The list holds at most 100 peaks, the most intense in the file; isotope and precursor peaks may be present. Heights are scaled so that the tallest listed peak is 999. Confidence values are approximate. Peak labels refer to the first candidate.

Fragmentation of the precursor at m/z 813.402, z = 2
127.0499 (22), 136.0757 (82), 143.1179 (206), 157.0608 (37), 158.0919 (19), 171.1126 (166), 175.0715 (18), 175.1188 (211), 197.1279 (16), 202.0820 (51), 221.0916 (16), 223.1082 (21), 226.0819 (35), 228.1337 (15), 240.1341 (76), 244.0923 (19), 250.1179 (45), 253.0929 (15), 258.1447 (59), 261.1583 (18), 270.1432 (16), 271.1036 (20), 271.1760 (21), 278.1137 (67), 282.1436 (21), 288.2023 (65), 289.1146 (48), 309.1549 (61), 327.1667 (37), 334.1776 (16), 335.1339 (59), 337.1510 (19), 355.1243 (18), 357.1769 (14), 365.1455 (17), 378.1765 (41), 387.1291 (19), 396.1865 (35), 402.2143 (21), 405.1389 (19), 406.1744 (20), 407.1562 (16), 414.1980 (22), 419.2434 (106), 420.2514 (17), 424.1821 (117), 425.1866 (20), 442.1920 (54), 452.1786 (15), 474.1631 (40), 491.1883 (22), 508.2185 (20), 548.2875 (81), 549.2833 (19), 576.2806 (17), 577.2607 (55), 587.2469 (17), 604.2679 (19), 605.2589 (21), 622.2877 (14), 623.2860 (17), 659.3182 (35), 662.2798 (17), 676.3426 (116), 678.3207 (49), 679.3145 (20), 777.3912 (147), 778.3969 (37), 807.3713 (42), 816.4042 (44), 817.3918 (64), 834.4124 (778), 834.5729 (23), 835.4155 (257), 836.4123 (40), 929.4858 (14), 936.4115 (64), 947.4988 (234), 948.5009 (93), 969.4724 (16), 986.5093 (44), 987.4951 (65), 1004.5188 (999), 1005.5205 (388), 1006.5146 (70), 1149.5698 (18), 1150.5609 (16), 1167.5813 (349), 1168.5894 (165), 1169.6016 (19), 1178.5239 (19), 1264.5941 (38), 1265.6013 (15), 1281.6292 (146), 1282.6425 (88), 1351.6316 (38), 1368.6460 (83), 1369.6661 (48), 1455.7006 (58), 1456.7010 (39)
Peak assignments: 175.1188 y1 +R, 288.2023 y2 +L, 419.2434 y3 +M, 548.2875 y4 +E, 676.3426 y5 +Q, 777.3912 y6 +T, 834.4124 y7 +G, 947.4988 y8 +L, 1004.5188 y9 +G, 1167.5813 y10 +Y, 1281.6292 y11 +N, 1368.6460 y12 +S, 1455.7006 y13 +S, 171.1126 b2 +GL, 258.1447 b3 +S, 622.2877 b6 +SNY, 158.0919 y1-NH3, 271.1760 y2-NH3, 402.2143 y3-NH3, 659.3182 y5-NH3, 816.4042 y7-H2O, 817.3918 y7-NH3, 929.4858 y8-H2O, 986.5093 y9-H2O, 987.4951 y9-NH3, 1149.5698 y10-H2O, 1264.5941 y11-NH3, 1351.6316 y12-NH3, 240.1341 b3-H2O, 327.1667 b4-H2O, 442.1920 b5-NH3, 604.2679 b6-H2O, 605.2589 b6-NH3, 662.2798 b7-NH3, 143.1179 a2, 157.0608 int. SS-H2O, 175.0715 int. SS, 202.0820 int. SN, 221.0916 int. YG, 228.1337 int. GLG, 250.1179 int. NY-CO, 271.1036 int. SSN-H2O, 278.1137 int. NY, 289.1146 int. SSN, 334.1776 int. YGL, 335.1339 int. NYG, 365.1455 int. SNY, 452.1786 int. SSNY, 136.0757 imm(Y), 778.3969 y6 isotope, 835.4155 y7 isotope, 836.4123 y7 2nd isotope, 948.5009 y8 isotope, 1005.5205 y9 isotope, 1168.5894 y10 isotope, 1169.6016 y10 2nd isotope, 1265.6013 y11-NH3 isotope, 1282.6425 y11 isotope, 1456.7010 y13 isotope
Sequence: GLSSNYGLGTQEMLR
ID confidence: confident
Theoretical neutral mass: 1624.7879 Da; Intensity explained: 84%; Measured neutral mass: 1624.789 Da

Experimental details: Proteins were proteolysed with trypsin. Tandem mass spectra were obtained by HCD.